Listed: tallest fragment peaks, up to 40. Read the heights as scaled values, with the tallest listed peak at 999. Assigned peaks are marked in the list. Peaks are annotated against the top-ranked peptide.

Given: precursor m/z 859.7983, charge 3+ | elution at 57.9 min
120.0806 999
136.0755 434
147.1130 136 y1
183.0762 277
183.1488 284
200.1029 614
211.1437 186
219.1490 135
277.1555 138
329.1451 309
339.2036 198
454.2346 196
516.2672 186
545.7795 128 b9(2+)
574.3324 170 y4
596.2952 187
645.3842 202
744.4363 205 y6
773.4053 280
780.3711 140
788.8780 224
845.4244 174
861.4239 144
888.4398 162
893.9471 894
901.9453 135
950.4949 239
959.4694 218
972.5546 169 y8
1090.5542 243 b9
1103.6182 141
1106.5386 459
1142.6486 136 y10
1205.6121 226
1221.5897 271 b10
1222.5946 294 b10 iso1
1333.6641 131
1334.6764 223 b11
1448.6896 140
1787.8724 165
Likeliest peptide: [+57.0215]-LQVEHPVTEMITGLDLVAWQIK (prob. 0.15) or LQVEH[+57.0215]PVTEMITGLDLVAWQIK (prob. 0.10) or LQVEHPVTE[+57.0215]MITGLDLVAWQIK (prob. 0.05) or LQVE[+57.0215]HPVTEMITGLDLVAWQIK (prob. 0.05) or other (prob. 0.65)
The doubt is over which residue is modified.

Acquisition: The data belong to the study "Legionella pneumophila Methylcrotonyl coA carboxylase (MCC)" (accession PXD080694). Organisms in this study: Legionella pneumophila subsp. pneumophila and Legionella pneumophila subsp. pneumophila str. Philadelphia 1. Digestion: trypsin. Which instrument? Orbitrap Exploris 240.